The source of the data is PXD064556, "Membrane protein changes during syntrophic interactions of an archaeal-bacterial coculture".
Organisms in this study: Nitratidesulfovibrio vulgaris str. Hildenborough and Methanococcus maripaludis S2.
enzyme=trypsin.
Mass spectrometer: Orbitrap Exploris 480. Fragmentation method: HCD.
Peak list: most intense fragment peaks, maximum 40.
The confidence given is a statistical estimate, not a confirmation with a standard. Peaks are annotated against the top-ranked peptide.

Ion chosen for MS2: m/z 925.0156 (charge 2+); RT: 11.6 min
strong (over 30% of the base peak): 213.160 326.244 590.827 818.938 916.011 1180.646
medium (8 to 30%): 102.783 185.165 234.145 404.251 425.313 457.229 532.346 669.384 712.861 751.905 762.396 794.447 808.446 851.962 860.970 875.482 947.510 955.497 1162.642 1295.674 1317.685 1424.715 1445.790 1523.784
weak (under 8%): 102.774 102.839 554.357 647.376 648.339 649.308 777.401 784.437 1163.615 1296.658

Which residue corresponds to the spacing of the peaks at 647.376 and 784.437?
Peak-to-peak difference 137.061; matches histidine (H), residue mass 137.059.

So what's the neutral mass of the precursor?
The neutral mass is 1848.017 Da, from (m/z − 1.00728) × 2.

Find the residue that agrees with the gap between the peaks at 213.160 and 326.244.
The residue matching the gap of 113.084 is leucine or isoleucine (L/I), residue mass 113.084.

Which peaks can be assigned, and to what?
y2 +SK at 234.145; y4 +GI at 404.251; y5 +K at 532.346; y6 +D at 647.376; y7 +H at 784.437; y9 +GN at 955.497; y11 +PK at 1180.646; y11²⁺ at 590.827; y12 +D at 1295.674; y12²⁺ at 648.339; y13 +E at 1424.715; y13²⁺ at 712.861; y14 +V at 1523.784; y14²⁺ at 762.396; y15²⁺ +I at 818.938; y16²⁺ +L at 875.482; b2 +VL at 213.160; b3 +I at 326.244; b4 +V at 425.313; b5 +E at 554.357; b6 +D at 669.384; b12 at 1317.685; b13 +K at 1445.790; b14²⁺ +G at 751.905; b15²⁺ +I at 808.446; b16²⁺ +S at 851.962; y11-H2O at 1162.642; y11-NH3 at 1163.615; a2 at 185.165; p-H2O²⁺ at 916.011; int(IVED) at 457.229; int(PKGNHD) at 649.308

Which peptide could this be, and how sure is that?
VLIVEDPKGNHDKGISK
Certainty: 0.99

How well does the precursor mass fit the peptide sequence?
theoretical_mz=925.0125; error=+3.3 ppm.

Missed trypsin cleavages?
2 missed, following K8 and K13.

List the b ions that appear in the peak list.
b2, b3, b4, b5, b6, b12, b13, b14, b15 and b16.

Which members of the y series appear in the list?
y2, y4, y5, y6, y7, y9, y11, y12, y13, y14, y15 and y16.